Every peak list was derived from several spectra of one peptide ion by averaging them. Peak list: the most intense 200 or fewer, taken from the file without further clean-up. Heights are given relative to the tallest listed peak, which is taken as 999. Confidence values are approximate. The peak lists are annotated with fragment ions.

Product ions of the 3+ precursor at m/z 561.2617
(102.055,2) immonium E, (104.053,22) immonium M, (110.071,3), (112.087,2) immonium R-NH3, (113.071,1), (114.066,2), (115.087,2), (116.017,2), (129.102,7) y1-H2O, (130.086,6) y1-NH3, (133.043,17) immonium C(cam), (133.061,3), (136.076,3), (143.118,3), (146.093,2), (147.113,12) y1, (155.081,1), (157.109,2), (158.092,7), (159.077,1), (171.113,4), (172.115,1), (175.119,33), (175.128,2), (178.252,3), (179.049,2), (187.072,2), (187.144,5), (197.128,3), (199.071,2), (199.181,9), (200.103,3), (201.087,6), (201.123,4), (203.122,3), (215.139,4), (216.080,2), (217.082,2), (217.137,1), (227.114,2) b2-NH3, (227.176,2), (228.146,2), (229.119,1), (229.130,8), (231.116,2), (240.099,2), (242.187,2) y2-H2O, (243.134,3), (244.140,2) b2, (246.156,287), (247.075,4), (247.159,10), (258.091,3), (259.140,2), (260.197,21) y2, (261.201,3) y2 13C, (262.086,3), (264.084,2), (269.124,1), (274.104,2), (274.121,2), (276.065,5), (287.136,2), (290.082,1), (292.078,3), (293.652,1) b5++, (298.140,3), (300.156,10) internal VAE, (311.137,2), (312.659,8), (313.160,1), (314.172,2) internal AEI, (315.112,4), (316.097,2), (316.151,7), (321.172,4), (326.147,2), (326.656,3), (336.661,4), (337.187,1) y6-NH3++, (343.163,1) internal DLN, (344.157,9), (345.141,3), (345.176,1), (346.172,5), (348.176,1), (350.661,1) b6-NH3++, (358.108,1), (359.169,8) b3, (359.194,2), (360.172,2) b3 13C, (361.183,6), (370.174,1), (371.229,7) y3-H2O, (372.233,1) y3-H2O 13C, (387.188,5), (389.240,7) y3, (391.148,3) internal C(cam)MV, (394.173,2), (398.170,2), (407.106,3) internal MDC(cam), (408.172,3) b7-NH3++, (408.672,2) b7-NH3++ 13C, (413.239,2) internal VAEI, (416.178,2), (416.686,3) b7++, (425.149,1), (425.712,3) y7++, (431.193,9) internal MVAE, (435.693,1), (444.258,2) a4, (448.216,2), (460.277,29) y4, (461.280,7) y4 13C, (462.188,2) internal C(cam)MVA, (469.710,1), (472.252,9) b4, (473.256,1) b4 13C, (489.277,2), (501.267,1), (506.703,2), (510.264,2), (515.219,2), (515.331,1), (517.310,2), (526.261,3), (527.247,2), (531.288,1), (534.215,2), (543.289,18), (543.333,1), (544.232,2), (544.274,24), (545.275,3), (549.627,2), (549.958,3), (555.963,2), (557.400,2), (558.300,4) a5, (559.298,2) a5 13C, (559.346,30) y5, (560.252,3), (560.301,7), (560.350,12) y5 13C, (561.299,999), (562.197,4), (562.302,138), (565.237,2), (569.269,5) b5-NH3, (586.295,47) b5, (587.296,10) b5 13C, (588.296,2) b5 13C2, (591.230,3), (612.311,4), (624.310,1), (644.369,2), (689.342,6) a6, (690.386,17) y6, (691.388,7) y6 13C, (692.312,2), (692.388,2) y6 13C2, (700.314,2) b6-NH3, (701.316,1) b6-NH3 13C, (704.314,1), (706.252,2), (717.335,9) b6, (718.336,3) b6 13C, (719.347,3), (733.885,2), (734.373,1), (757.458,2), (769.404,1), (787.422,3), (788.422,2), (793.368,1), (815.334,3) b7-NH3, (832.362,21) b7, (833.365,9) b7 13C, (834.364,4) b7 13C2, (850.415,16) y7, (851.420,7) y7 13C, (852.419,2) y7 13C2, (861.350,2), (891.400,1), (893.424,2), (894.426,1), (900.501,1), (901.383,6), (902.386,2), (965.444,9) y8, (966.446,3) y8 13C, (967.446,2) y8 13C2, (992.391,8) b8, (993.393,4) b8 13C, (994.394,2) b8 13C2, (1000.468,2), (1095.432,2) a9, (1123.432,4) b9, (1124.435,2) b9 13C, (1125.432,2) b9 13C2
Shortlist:
1. SRDLNMDC(cam)MVAEIK: 99%
Molecular formula: C67H116N20O24S3
Calculated monoisotopic mass: 1680.7633 Da
Share of listed intensity explained: 21%
Residues the ladder does not order: S1-R2

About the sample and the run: This sample is of Homo sapiens origin. Fragmentation | HCD.